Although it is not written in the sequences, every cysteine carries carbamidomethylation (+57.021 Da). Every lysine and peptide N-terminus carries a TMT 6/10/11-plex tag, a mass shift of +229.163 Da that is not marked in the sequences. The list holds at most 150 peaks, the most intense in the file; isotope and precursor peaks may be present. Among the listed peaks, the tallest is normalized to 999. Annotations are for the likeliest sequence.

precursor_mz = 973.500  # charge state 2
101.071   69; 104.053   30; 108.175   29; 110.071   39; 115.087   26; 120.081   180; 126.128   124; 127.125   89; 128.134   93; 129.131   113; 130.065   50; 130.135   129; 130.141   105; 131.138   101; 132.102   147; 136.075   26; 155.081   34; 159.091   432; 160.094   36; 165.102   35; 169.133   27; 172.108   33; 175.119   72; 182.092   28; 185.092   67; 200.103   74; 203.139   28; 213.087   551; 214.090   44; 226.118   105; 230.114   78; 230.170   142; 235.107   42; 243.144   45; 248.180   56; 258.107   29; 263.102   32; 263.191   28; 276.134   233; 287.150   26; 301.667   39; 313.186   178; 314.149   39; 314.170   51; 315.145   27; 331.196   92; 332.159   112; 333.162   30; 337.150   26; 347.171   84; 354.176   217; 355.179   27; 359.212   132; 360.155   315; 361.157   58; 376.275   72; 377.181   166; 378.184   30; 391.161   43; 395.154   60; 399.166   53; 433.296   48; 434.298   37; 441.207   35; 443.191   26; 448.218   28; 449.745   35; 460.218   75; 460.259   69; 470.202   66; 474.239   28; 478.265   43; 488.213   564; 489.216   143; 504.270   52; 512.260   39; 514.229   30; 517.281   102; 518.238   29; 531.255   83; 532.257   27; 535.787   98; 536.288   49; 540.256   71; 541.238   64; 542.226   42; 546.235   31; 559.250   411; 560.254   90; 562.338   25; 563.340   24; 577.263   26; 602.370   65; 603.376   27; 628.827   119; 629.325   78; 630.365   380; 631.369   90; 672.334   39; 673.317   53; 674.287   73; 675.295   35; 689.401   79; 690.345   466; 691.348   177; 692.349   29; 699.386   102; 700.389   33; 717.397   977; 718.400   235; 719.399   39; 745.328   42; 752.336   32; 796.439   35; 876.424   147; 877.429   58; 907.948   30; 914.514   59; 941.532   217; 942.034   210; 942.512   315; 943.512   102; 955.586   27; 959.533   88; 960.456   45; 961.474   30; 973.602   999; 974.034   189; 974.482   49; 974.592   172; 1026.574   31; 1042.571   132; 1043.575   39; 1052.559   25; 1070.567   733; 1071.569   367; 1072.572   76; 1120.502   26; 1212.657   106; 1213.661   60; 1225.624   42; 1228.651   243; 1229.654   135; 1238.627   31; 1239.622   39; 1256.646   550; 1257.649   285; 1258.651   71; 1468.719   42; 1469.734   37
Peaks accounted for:
ion	m/z
y1	132.10
y2	203.14
y3	331.20
y4	478.27
y6	690.35
y7	876.42
b1	359.21
b2	460.26
b3	517.28
b4	630.37
b5	717.40
b7	942.51
b8	1070.57
b9	1256.65
b11	1468.72
y3-H2O	313.19
y3-NH3	314.17
y6-H2O	672.33
y6-NH3	673.32
b5-H2O	699.39
b6-H2O	796.44
b8-H2O	1052.56
b9-H2O	1238.63
b9-NH3	1239.62
a4	602.37
a5	689.40
a7	914.51
a8	1042.57
a9	1228.65
int. QA-CO	172.11
int. SP	185.09
int. QA	200.10
int. PD	213.09
int. PQ	226.12
int. DF-CO	235.11
int. DF	263.10
int. FQ	276.13
int. QW-CO	287.15
int. QW	315.15
int. FQA	347.17
int. PQQ	354.18
int. PDF	360.16
int. DFQ	391.16
int. WPD	399.17
int. SPQQ	441.21
int. PDFQ	488.21
int. PQQW	540.26
int. WPDF	546.24
int. PDFQA	559.25
int. PQQWPD	752.34
Imm-Q	101.07
Imm-F	120.08
Imm-W	159.09
whole tag	230.17
tag reporter	126.13
tag reporter	127.13
tag reporter	128.13
tag reporter	129.13
tag reporter	130.14
tag reporter	130.14
tag reporter	131.14
Imm-W 13C	160.09
int. PD 13C	214.09
int. PQQ 13C	355.18
int. PDF 13C	361.16
int. PDFQ 13C	489.22
int. PDFQA 13C	560.25
a4 13C	603.38
b4 13C	631.37
y6 13C	691.35
y6 13C2	692.35
b5-H2O 13C	700.39
b5 13C	718.40
b5 13C2	719.40
y7 13C	877.43
b7 13C	943.51
a8 13C	1043.58
b8 13C	1071.57
b8 13C2	1072.57
a9 13C	1229.65
b9 13C	1257.65
b9 13C2	1258.65
b11 13C	1469.73
Proposed peptide: ETGLSPQQWPDFQAL [99%]
Chemical formula: C86[13C]4H133N20[15N]O27; Explained intensity: 72%; Cleavages seen: 12 of 14; Cleavage: one end was not made by the enzyme; Residues whose order the peaks leave open: P6-Q7, P10-D11

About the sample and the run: The sample derives from Oceanidesulfovibrio marinus. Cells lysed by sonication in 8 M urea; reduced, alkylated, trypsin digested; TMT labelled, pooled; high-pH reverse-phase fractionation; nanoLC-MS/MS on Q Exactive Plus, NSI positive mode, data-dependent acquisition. Protein cleavage by trypsin. Peptides were fragmented with HCD and the spectra were recorded on Q Exactive Plus.